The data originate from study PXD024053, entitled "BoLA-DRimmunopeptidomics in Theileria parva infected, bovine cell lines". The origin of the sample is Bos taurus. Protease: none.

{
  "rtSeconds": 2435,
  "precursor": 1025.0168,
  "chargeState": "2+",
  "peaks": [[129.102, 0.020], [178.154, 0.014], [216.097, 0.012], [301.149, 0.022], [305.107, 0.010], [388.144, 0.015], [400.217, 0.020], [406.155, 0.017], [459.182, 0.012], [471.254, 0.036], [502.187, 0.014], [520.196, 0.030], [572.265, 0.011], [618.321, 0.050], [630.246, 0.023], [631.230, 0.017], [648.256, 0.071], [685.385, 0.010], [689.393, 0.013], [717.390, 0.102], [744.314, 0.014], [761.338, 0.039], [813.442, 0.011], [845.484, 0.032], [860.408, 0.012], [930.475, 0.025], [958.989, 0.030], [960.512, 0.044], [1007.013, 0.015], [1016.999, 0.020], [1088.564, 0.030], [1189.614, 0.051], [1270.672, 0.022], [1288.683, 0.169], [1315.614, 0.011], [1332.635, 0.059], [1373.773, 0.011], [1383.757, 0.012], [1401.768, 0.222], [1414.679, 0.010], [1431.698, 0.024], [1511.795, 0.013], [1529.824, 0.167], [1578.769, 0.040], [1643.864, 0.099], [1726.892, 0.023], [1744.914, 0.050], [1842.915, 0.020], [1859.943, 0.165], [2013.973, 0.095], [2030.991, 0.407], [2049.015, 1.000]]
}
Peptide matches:
- KGDVAFVKDQTVIQNTDGN [very high]
PTMs: none | Calculated mass: 2048.0174 Da | Mass error: +0.8 ppm | Explained intensity: 82% | Backbone bonds with an ion: 16 of 18 | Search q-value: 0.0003 | From protein: Serotransferrin (TF, Q29443) | Residues: 553-571 | Taxon: Bos taurus | Order not shown by the fragments: K1-D3
Peak labels: 216.10 int NT, 301.15 b3, 305.11 y3, 388.14 y4-H2O, 400.22 b4, 406.16 y4, 459.18 int QNTD, 471.25 b5, 502.19 y5-H2O, 520.20 y5, 618.32 b6, 630.25 y6-H2O, 631.23 y6-NH3, 648.26 y6, 689.39 a7, 717.39 b7, 744.31 y7-NH3, 761.34 y7, 845.48 b8, 860.41 y8, 930.48 b17^2, 958.99 b18^2, 960.51 b9, 1088.56 b10, 1189.61 b11, 1270.67 b12-H2O, 1288.68 b12, 1315.61 y12-NH3, 1332.64 y12, 1373.77 a13, 1383.76 b13-H2O, 1401.77 b13, 1414.68 y13-NH3, 1431.70 y13, 1529.82 b14, 1578.77 y14, 1643.86 b15, 1726.89 b16-H2O, 1744.91 b16, 1842.92 b17-NH3, 1859.94 b17, 2049.02 p